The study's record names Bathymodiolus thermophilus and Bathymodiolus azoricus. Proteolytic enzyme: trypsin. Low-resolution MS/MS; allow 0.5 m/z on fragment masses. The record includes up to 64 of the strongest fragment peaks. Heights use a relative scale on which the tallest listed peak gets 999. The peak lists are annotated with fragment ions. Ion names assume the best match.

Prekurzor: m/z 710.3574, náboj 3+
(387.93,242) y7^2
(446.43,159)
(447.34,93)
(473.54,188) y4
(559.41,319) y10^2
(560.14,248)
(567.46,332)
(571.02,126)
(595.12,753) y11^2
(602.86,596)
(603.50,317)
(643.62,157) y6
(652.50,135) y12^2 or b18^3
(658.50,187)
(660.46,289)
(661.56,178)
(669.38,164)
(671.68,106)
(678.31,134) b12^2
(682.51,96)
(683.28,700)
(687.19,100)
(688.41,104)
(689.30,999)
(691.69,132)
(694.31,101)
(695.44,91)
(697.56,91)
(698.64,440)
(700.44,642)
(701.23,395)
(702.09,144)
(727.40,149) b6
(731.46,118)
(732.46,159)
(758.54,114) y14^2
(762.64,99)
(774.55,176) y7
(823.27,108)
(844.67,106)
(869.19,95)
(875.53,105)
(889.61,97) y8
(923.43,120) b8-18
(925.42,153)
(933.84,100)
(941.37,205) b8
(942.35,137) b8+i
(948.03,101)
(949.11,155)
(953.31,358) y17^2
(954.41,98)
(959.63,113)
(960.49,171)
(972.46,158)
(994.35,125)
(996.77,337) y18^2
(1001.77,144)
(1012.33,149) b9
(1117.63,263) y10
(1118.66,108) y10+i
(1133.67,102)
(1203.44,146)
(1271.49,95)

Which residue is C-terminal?
Arginine (R)

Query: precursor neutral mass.
Using (m/z − 1.00728) × 3, the mass is 2128.050 Da.

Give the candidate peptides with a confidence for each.
HSM[Oxidation]ELLVDAPMDMGLGIKR (very high)

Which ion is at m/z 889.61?
The ion at m/z 889.61 is y8, corresponding to the last 8 residues (DMGLGIKR), charge 1+.

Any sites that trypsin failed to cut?
Missed after K18; count 1.